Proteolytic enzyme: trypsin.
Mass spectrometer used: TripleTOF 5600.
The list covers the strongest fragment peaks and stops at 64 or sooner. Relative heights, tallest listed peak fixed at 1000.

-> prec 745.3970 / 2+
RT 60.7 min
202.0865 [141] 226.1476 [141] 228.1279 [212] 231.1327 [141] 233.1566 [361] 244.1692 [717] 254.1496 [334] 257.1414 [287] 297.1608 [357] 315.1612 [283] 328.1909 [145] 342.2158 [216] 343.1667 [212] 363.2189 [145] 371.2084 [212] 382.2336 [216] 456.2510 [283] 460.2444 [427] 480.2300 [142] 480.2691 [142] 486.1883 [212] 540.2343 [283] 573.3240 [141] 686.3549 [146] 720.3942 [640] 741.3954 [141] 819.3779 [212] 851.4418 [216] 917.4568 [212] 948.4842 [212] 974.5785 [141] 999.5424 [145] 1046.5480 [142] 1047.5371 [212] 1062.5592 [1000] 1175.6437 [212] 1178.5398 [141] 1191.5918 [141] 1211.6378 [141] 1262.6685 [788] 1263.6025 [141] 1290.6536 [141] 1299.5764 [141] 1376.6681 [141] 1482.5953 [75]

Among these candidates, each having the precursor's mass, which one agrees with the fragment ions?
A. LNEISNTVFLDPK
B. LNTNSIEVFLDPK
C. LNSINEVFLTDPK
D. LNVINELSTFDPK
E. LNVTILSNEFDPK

Candidate C: LNSINEVFLTDPK. b and y ions that find a matching peak: 2 for A, 2 for B, 9 for C, 2 for D and 3 for E.

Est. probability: 0.99
Ions assigned: y2 = 244.1692, b3-18 = 297.1608, b3 = 315.1612, internal INEV = 456.2510, y4 = 460.2444, y5 = 573.3240, y6 = 720.3942, b8 = 917.4568, y9 = 1062.5592, y10 = 1175.6437, y11 = 1262.6685